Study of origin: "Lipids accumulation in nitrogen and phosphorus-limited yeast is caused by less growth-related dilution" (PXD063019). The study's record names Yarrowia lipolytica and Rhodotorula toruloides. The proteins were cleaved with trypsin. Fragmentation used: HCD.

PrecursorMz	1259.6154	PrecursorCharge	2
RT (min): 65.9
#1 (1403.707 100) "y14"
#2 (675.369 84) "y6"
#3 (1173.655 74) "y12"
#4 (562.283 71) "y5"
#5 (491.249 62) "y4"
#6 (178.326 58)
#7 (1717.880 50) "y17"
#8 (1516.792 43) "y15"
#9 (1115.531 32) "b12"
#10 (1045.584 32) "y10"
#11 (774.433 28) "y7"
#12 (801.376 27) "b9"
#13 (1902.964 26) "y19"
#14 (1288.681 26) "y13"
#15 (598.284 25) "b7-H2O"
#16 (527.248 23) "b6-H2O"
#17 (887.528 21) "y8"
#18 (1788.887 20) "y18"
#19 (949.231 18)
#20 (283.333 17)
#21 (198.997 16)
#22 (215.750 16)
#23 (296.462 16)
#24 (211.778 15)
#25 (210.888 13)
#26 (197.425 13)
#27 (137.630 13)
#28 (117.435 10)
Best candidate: DGTVTAANASNLN[+0.9840]DGASALVLASQEK (prob. 98%)
Elemental formula: C103H172N30O43
Monoisotopic mass: 2517.2195 Da
Share of listed intensity explained: 78%
Backbone bonds with an ion: 13 of 25
Residues whose order the peaks leave open: D1-A7, S10-N11, G15-A16, S17-A18, S23-K26